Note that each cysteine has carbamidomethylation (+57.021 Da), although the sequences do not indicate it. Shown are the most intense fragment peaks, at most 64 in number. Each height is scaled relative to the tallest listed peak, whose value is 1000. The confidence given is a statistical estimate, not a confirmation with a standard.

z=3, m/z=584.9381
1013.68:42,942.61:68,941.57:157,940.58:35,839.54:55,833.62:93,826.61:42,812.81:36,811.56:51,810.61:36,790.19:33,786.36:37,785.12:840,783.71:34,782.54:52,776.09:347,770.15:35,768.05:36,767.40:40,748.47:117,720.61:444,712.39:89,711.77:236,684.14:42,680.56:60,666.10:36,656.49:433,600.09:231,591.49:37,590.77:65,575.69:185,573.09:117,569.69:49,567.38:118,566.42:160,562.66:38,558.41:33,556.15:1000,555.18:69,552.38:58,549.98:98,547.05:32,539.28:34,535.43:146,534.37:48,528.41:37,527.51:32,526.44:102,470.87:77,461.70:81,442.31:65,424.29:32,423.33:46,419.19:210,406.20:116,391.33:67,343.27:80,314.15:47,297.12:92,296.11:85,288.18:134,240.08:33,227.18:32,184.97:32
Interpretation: SPEQIEEEMKEFEK, almost certain
Modified residues: none; Chemical formula: C75H117N17O29S; Theoretical neutral mass: 1751.7924 Da; Mass error: +0.1 ppm; Cleavages seen: 11 of 13; Protein match: Carboxylesterase (est, O32232); Position in protein: 144-157
Fragment ions: 184.97 (b2), 296.11 (b3-H2O), 314.15 (b3), 406.20 (y3-NH3 or y6 2+), 423.33 (y3), 442.31 (b4), 461.70 (y7-H2O 2+), 470.87 (y7 2+), 526.44 (y8-H2O 2+), 535.43 (y8 2+), 552.38 (y4), 555.18 (b5), 556.15 (y13 3+), 600.09 (y9 2+), 656.49 (y10 2+), 680.56 (y5), 720.61 (y11 2+), 776.09 (y12-H2O 2+), 785.12 (y12 2+), 811.56 (y6), 833.62 (y13 2+), 940.58 (y7)

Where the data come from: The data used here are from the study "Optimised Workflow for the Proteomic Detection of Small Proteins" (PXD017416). Sample source (organism): Bacillus subtilis subsp. subtilis str. 168. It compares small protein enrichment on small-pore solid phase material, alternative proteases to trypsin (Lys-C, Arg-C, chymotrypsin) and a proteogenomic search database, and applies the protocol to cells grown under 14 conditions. The proteins were cleaved with trypsin. The technique used to fragment the peptides was CID. MS2 resolution: low (0.5 m/z tolerance).